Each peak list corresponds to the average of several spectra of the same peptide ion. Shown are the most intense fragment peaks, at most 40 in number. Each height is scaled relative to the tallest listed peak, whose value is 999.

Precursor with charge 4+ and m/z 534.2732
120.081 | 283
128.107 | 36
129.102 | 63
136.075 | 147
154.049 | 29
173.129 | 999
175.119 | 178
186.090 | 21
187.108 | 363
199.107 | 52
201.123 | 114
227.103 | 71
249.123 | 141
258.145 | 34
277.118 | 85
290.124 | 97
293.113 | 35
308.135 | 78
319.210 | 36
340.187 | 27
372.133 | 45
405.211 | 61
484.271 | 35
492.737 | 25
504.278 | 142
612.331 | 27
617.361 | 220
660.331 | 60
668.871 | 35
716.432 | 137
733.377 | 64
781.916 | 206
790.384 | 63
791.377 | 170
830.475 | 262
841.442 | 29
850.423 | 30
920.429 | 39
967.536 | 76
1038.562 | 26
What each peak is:
* 175.12 = y1+
* 405.21 = y3+
* 504.28 = y4+
* 617.36 = y5+
* 716.43 = y6+
* 830.48 = y7+
* 967.54 = y8+
* 484.27 = y8++
* 1038.56 = y9+
* 612.33 = y11++
* 668.87 = y12++
* 781.92 = y14++
* 201.12 = b2+
* 841.44 = y15-H2O++
* 173.13 = a2+
* 186.09 = internal AN
* 199.11 = internal PE-CO
* 227.10 = internal PE
* 340.19 = internal PEL
* 372.13 = internal SM[+15.9949]H
Peptide call: SLSM[+15.9949]HPELANAHNVIVTER
Probability: 99%
Other possibilities: -
Mods: oxidation on M4; Elemental formula: C90H148N28O30S; Calculated mass: 2133.0637 Da; Bond coverage: 12 of 18; Protein match: Desmoglein-1 (DSG1, Q02413); Order taken from the database: S1-L2, S3-H5, P6-E7, A9-N10, T17-E18

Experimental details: Sample organism: Homo sapiens. Peptide fragmentation: HCD.